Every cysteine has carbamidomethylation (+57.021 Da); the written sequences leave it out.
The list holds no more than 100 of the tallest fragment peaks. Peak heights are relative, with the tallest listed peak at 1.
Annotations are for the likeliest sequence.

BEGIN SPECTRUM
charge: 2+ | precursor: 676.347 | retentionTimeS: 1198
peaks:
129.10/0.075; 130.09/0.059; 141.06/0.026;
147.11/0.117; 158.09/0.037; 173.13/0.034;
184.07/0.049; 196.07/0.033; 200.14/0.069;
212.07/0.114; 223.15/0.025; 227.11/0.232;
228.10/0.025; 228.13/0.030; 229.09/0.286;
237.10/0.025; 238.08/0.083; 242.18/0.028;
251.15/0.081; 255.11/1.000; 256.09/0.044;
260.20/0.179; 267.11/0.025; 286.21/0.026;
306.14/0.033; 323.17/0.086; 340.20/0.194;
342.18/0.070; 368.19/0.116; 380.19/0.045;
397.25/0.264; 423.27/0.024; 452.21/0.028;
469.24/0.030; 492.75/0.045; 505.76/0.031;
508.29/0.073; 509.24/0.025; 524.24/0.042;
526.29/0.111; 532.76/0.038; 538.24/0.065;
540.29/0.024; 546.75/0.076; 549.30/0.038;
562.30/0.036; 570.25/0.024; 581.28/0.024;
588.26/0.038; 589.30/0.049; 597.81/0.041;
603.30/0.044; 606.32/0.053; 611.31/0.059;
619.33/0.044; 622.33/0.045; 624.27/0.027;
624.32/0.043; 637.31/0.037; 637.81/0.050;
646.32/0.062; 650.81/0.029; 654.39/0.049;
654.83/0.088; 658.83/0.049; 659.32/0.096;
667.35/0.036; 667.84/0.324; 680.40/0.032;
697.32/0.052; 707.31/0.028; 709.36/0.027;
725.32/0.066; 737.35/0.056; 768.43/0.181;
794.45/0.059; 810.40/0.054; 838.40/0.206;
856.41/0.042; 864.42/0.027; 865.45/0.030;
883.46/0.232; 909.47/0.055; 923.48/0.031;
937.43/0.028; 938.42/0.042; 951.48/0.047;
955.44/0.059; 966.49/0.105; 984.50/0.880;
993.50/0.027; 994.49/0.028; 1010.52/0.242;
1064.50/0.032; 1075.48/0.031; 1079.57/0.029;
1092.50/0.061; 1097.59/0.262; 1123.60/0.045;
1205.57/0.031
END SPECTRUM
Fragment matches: 147.11 = y1 +K, 260.20 = y2 +L, 397.25 = y3 +H, 526.29 = y4 +E, 654.39 = y5 +K, 768.43 = y6 +N, 883.46 = y7 +D, 984.50 = y8 +T, 492.75 = y8^2, 1097.59 = y9 +I, 549.30 = y9^2, 606.32 = y10^2 +N, 141.06 = b1 +[Delta:H(2)C(2)]-N, 255.11 = b2 +N, 368.19 = b3 +I, 469.24 = b4 +T, 955.44 = b8, 1092.50 = b9 +H, 546.75 = b9^2, 1205.57 = b10 +L, 603.30 = b10^2, 129.10 = y1-H2O, 130.09 = y1-NH3, 242.18 = y2-H2O, 508.29 = y4-H2O, 865.45 = y7-H2O, 966.49 = y8-H2O, 1079.57 = y9-H2O, 540.29 = y9-H2O^2, 597.81 = y10-NH3^2, 237.10 = b2-H2O, 238.08 = b2-NH3, 452.21 = b4-NH3, 937.43 = b8-H2O, 938.42 = b8-NH3, 1075.48 = b9-NH3, 538.24 = b9-NH3^2, 227.11 = a2, 340.20 = a3, 1064.50 = a9, 667.35 = prec-H2O^2, 667.84 = prec-NH3^2, 200.14 = NI-CO internal, 223.15 = HL-CO internal, 228.13 = NI internal, 251.15 = HL internal, 267.11 = EH internal, 380.19 = EHL internal, 509.24 = NKEH internal
Best candidate: [Delta:H(2)C(2)]-NNITDNKEHLK (60%)
Observed mass: 1350.679 Da

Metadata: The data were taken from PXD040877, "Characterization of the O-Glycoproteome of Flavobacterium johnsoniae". Taxon: Flavobacterium johnsoniae UW101. Sample conditions: strain: UW101; material: soluble fraction; extract: SDS-PAGE gel bands, trypsin digest. The protease here was trypsin. For these measurements the instrument was Orbitrap Fusion Lumos.